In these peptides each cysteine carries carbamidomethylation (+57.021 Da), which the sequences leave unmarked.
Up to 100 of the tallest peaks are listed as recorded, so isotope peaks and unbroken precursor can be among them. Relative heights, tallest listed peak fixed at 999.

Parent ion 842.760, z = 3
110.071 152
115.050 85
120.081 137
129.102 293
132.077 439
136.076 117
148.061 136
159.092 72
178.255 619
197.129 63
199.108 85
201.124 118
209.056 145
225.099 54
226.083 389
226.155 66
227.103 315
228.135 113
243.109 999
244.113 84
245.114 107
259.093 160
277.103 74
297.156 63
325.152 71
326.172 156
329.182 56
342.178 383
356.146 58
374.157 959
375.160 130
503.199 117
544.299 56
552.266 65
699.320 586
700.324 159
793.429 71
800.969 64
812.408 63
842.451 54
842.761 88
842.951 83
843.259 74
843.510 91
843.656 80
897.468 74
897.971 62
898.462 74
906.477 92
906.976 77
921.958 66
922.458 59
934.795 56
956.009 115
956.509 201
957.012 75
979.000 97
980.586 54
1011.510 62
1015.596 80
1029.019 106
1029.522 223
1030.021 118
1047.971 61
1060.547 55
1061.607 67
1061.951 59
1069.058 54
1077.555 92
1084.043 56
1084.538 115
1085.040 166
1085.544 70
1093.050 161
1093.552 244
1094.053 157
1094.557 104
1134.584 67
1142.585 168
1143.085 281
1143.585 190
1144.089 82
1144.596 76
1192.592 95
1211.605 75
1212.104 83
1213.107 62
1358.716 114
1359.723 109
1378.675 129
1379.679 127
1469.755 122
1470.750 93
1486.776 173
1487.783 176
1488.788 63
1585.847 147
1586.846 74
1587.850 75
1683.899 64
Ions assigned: y1 at 148.061; y2 at 277.103; y3 at 374.157; y4 at 503.199; y6 at 699.320; y7 at 812.408; y10 at 1192.592; y11 at 1378.675; y15 2+ at 921.958; y17 2+ at 1029.019; y18 2+ at 1093.050; y19 2+ at 1142.585; b2 at 243.109; b3 at 342.178; y2-H2O at 259.093; y3-H2O at 356.146; y18-H2O 2+ at 1084.043; y18-NH3 2+ at 1084.538; b2-H2O at 225.099; b2-NH3 at 226.083; b3-NH3 at 325.152; prec 3+ at 842.761; int. PV at 197.129; int. EP-CO at 199.108; int. EP at 227.103; int. QV at 228.135; int. PVE at 326.172; int. VQT at 329.182; int. PVEPE at 552.266; immonium H at 110.071; immonium Y at 136.076; immonium W at 159.092; b2 isotope at 244.113; y3 isotope at 375.160; y6 isotope at 700.324; y15 2+ isotope at 922.458; y17 2+ isotope at 1029.522; y17 2+ 2nd isotope at 1030.021; y18-NH3 2+ isotope at 1085.040; y18-NH3 2+ 2nd isotope at 1085.544; y18 2+ isotope at 1093.552; y18 2+ 2nd isotope at 1094.053; y18 2+ 3rd isotope at 1094.557; y19 2+ isotope at 1143.085; y19 2+ 2nd isotope at 1143.585; y19 2+ 3rd isotope at 1144.089; y11 isotope at 1379.679
Candidate sequences:
* NQVQTLTSYLWSRHLPVEPEE, very strong, 99%
Mods: none
Molecular formula: C113H172N30O36
Bond coverage: 12 of 20
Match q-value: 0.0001
Protein match: Ribosome assembly protein METTL17, mitochondrial (METTL17, Q9H7H0)
Residues: 85-105
Species: Homo sapiens
Precursor neutral mass: 2525.258 Da
Order not shown by the fragments: N1-Q2, T5-L6, T7-L10, S12-H14, P16-V17

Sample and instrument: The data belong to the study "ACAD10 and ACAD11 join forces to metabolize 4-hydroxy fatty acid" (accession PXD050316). The sample is from Homo sapiens. The peptides come from proteins digested with Glu-C. Instrument and fragmentation method: Orbitrap Fusion Lumos, HCD.